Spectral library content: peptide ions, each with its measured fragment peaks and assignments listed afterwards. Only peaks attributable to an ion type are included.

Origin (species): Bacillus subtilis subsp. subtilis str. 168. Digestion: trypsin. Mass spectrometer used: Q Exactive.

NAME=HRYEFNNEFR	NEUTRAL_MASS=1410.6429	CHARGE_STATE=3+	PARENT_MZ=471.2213
"质荷比","相对强度 [%]","归属"
"110.072","69","imm(H)"
"120.081","100","imm(F)"
"136.076","28","imm(Y)"
"158.093","14","y(1)-NH3"
"175.119","68","y(1)"
"229.119","7","b(3)++"
"277.139","10","b(2)-NH3"
"293.641","27","b(4)++"
"294.169","8","b(2)"
"322.187","57","y(2)"
"367.174","13","b(5)++"
"424.198","17","b(6)++"
"433.216","14","y(3)-H2O"
"451.229","19","y(3)"
"465.548","9","parent-NH3+++"
"565.275","37","y(4)"
"586.275","25","b(4)"
"679.317","16","y(5)"
$$$$
Certainty: confident

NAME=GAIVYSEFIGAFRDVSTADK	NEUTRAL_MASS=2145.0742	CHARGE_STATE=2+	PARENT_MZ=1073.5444
"质荷比","相对强度 [%]","归属"
"129.103","6","y(1)-H2O"
"130.087","2","y(1)-NH3"
"147.113","7","y(1)"
"214.156","2","a(3)"
"242.150","29","b(3)"
"262.140","7","y(2)"
"313.224","4","a(4)"
"333.178","5","y(3)"
"341.219","13","b(4)"
"434.228","3","y(4)"
"504.284","3","b(5)"
"521.257","6","y(5)"
"620.326","3","y(6)"
"821.903","2","y(15)++"
"1038.504","2","y(9)"
"1064.544","3","parent-H2O++"
"1109.569","2","y(10)"
"1166.574","16","y(11)"
"1279.664","6","y(12)"
"1426.720","7","y(13)"
"1526.749","2","b(14)"
"1555.766","2","y(14)"
"1642.805","9","y(15)"
"1805.868","12","y(16)"
"1904.947","11","y(17)"
"2146.083","100","parent"
$$$$
Certainty: confident